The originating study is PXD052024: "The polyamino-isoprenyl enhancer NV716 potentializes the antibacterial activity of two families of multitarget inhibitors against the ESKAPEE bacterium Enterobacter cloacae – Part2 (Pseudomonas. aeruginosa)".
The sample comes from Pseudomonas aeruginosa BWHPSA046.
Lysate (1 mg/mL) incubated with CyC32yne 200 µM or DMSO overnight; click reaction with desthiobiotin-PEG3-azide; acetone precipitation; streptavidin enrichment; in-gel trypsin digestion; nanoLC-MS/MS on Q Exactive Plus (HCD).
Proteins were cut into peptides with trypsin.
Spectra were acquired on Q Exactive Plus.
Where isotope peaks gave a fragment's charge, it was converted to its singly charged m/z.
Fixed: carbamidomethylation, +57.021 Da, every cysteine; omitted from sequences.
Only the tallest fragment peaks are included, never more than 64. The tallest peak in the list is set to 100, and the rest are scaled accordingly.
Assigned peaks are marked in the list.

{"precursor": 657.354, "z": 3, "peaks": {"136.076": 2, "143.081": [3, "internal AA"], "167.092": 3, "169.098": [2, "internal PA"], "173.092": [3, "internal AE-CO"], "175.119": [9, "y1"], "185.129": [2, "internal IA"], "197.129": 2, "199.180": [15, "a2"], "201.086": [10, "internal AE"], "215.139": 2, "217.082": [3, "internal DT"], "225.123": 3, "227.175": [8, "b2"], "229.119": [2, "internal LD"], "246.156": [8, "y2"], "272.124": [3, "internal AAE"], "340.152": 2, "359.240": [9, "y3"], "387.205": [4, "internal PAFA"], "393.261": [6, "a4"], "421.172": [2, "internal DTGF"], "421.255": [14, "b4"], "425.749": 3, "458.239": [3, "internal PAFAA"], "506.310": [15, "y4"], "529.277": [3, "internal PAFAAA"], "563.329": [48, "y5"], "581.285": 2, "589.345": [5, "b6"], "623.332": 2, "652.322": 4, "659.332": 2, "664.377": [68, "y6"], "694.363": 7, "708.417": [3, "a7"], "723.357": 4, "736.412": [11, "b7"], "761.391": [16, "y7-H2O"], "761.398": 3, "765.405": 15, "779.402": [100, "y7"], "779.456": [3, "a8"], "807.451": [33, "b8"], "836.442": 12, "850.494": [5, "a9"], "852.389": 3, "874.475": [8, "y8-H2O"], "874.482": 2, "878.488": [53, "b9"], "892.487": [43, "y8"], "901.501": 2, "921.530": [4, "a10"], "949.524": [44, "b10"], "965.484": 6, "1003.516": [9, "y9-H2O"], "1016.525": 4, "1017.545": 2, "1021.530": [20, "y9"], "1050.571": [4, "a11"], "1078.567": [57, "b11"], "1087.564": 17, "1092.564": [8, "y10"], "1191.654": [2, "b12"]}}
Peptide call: ILGHPAFAAAELDTGFIAR
Posterior probability: 99%
Lower-ranked matches: -
Modifications: none | Cleavages seen: 15 of 18 | Measured neutral mass: 1969.040 Da